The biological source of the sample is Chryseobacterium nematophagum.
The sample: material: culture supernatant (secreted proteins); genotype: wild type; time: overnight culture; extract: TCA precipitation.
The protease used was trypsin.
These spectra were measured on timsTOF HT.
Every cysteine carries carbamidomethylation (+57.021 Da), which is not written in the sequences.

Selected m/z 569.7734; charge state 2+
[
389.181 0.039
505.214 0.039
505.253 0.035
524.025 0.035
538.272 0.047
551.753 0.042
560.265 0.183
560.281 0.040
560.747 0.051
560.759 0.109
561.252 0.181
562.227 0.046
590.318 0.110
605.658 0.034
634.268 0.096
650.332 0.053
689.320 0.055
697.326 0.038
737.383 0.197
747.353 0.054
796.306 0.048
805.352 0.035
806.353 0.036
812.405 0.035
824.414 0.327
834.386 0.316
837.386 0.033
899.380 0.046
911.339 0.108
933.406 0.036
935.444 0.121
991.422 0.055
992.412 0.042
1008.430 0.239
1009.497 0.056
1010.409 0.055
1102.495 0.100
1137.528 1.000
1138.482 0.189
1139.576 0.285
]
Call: EGQSFDEAKK
Posterior probability: 90%
PTMs: none
Elemental formula: C48H75N13O19
Calculated mass: 1137.5302 Da
Precursor error: +1.8 ppm
Share of listed intensity explained: 24%
Backbone bonds with an ion: 4 of 9
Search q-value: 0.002
Source protein: Insulinase family protein (D1632_00705, A0A3M7LG34)
Location: 398-407
Neutral mass: 1137.532 Da
Fragment annotation:
[
389.181 0.039 (n/a)
505.214 0.039 (n/a)
505.253 0.035 (y9(2+))
524.025 0.035 (n/a)
538.272 0.047 (n/a)
551.753 0.042 (n/a)
560.265 0.183 (n/a)
560.281 0.040 (n/a)
560.747 0.051 (n/a)
560.759 0.109 (parent-H2O(2+))
561.252 0.181 (parent-NH3(2+))
562.227 0.046 (n/a)
590.318 0.110 (y5)
605.658 0.034 (n/a)
634.268 0.096 (n/a)
650.332 0.053 (n/a)
689.320 0.055 (n/a)
697.326 0.038 (n/a)
737.383 0.197 (y6)
747.353 0.054 (n/a)
796.306 0.048 (n/a)
805.352 0.035 (n/a)
806.353 0.036 (n/a)
812.405 0.035 (n/a)
824.414 0.327 (y7)
834.386 0.316 (n/a)
837.386 0.033 (n/a)
899.380 0.046 (n/a)
911.339 0.108 (n/a)
933.406 0.036 (n/a)
935.444 0.121 (y8-NH3)
991.422 0.055 (n/a)
992.412 0.042 (n/a)
1008.430 0.239 (n/a)
1009.497 0.056 (y9)
1010.409 0.055 (n/a)
1102.495 0.100 (n/a)
1137.528 1.000 (n/a)
1138.482 0.189 (n/a)
1139.576 0.285 (n/a)
]